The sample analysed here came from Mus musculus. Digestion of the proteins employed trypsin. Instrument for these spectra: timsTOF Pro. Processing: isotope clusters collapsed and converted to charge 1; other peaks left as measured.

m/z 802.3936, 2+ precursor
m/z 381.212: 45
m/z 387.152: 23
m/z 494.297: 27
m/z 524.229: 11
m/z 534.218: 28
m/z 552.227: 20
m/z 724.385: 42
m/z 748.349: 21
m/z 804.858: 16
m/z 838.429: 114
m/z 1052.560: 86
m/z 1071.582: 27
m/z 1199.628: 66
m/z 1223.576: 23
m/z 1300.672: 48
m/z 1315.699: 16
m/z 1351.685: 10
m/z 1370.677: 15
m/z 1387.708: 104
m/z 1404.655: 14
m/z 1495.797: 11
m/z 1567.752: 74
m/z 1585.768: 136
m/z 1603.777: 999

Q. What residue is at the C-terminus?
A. That is lysine (K).

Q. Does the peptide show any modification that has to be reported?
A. Yes, hydroxyisobutyrylation on K6.

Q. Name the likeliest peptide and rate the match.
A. SESTFK(+86.04)NTEISFK (90%)

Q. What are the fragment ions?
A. 381.212 is y3 | 387.152 is b4-H2O | 494.297 is y4 | 534.218 is b5-H2O | 552.227 is b5 | 724.385 is y6 | 748.349 is b6-H2O | 838.429 is y7 | 1052.560 is y8 | 1199.628 is y9 | 1223.576 is b10 | 1300.672 is y10 | 1370.677 is y11-NH3 | 1387.708 is y11 | 1603.777 is precursor

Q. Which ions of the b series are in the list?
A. b5 and b10.